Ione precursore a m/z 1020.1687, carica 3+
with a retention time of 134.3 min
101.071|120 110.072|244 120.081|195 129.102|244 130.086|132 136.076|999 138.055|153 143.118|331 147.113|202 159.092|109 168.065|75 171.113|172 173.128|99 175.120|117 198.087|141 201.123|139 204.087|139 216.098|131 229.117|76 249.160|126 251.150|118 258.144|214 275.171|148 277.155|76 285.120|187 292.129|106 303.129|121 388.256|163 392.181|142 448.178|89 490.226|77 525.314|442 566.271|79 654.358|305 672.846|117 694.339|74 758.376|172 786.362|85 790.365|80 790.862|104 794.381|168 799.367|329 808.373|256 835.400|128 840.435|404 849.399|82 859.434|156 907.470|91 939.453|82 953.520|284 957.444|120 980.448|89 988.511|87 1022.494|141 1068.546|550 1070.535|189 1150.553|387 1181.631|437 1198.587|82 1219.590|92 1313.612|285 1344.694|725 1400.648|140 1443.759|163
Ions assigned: Q immonium = 101.07 | H immonium = 110.07 | y1-H2O = 129.10 | y1-NH3 = 130.09 | Y immonium = 136.08 | a2 = 143.12 | y1 = 147.11 | W immonium = 159.09 | b2 = 171.11 | int(LS-CO) = 173.13 | int(NT-H2O) = 198.09 | int(LS) = 201.12 | int(NT) = 216.10 | int(LD) = 229.12 | int(YL-CO) = 249.16 | int(LH) = 251.15 | b3 = 258.14 | y2 = 275.17 | int(YL) = 277.16 | int(SNT-H2O) = 285.12 | int(YQ) = 292.13 | int(SNT) = 303.13 | y3 = 388.26 | int(YLD) = 392.18 | b5-H2O = 490.23 | y4 = 525.31 | int(LWEH) = 566.27 | y5 = 654.36 | y10++ = 672.85 | b7 = 758.38 | b14-H2O++ = 799.37 | b14++ = 808.37 | y6 = 840.44 | b15-NH3++ = 849.40 | b8 = 859.43 | y7 = 953.52 | b9 = 1022.49 | y8 = 1068.55 | b10 = 1150.55 | y9 = 1181.63 | y19++ = 1219.59 | b11 = 1313.61 | y10 = 1344.69 | b12 = 1400.65 | y11 = 1443.76
Candidates:
- GLSSYLHTYQYSNTVYLDLWEHLQK - 0.99
Error: -1.0 ppm
Intensity explained: 83%
Bond coverage: 20 of 24
Protein: Aminopeptidase N (Anpep, P97449)
Protein positions: 498-522

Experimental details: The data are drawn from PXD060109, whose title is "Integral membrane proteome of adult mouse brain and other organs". The sample was sourced from Mus musculus. Experimental condition: genotype: wild type; material: lung; extract: integral membrane fraction (carbonate-extracted); time: adult. The proteins were cleaved with trypsin.